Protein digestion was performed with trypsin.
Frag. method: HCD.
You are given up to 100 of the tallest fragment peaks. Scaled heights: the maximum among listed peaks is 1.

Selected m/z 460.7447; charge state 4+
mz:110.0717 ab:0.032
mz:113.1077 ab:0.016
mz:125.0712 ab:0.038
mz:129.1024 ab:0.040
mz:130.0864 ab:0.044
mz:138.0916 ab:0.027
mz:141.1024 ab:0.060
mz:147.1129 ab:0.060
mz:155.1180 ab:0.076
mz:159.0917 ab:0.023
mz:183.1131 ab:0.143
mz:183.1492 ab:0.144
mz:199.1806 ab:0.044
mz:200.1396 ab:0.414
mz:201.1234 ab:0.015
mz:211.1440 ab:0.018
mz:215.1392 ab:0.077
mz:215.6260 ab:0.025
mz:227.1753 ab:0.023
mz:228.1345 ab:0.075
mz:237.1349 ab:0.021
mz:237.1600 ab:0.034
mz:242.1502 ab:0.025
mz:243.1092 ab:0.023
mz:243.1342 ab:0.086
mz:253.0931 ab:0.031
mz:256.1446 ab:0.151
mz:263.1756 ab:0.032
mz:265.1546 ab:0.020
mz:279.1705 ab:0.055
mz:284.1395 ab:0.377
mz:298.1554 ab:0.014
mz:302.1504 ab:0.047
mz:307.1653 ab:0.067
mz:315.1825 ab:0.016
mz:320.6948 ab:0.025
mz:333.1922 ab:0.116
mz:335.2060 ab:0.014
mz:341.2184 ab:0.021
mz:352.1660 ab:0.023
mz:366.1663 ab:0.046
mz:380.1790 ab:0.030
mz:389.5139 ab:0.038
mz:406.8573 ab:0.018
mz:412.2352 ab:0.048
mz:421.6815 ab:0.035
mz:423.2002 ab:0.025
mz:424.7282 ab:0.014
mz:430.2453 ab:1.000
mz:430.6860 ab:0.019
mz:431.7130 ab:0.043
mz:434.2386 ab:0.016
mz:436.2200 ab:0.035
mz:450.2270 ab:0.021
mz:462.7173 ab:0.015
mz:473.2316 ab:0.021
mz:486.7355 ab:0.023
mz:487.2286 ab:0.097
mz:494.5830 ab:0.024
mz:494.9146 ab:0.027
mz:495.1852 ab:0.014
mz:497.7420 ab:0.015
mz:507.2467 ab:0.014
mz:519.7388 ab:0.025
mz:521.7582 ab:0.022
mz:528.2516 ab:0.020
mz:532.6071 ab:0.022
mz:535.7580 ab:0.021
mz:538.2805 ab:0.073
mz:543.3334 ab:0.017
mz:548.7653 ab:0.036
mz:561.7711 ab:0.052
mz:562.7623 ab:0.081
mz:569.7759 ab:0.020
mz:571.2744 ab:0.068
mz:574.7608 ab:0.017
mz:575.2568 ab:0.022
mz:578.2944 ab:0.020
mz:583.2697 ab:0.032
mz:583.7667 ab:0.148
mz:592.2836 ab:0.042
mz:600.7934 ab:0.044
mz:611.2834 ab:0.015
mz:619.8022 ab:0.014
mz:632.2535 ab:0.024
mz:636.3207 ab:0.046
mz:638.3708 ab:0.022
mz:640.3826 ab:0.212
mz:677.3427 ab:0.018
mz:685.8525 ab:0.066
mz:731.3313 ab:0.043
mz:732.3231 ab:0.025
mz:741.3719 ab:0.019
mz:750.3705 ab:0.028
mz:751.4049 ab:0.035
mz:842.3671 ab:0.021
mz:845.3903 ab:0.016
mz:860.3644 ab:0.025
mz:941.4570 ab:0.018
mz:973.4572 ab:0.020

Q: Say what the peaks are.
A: 147.1129 y1 +K; 333.1922 y2 +W; 430.2453 y3 +P; 215.6260 y3++; 543.3334 y4 +I; 640.3826 y5 +P; 320.6948 y5++; 636.3207 y10++; 685.8525 y11++ +V; 750.3705 y12++ +Q[+0.9840]; 538.2805 y13+++ +L; 228.1345 b2 +NL; 341.2184 b3 +L; 600.7934 b10++; 129.1024 y1-H2O; 130.0864 y1-NH3; 315.1825 y2-H2O; 412.2352 y3-H2O; 677.3427 y11-NH3++; 741.3719 y12-H2O++; 941.4570 b8-NH3; 528.2516 b9-NH3++; 592.2836 b10-NH3++; 200.1396 a2; 183.1492 internal-PI-CO; 199.1806 internal-LL-CO; 211.1440 internal-PI; 215.1392 internal-LQ[+0.9840]-CO; 227.1753 internal-LL; 237.1349 internal-VH; 243.1092 internal-NQ; 243.1342 internal-LQ[+0.9840]; 253.0931 internal-HD; 256.1446 internal-PW-CO; 284.1395 internal-PW; 110.0717 Imm-H; 159.0917 Imm-W

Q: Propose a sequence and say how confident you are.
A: {"NLLQ[+0.9840]VHDHNQPIPWK": "very likely, 90%", "NLLQVHDHNQPIPWK isolated at M+1": "long shot, 5%"}
A deamidated peptide is hard to tell from a heavier isotope of the unmodified one.

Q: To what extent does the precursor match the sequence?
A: Calculated m/z: 460.7430; error: +3.8 ppm.

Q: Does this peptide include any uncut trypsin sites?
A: No, none.

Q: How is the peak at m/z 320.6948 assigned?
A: m/z: 320.6948 | Ion: y5++ | Description: the last 5 residues (PIPWK), charge 2+

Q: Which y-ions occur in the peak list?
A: y1, y2, y3, y4, y5, y10, y11, y12 and y13.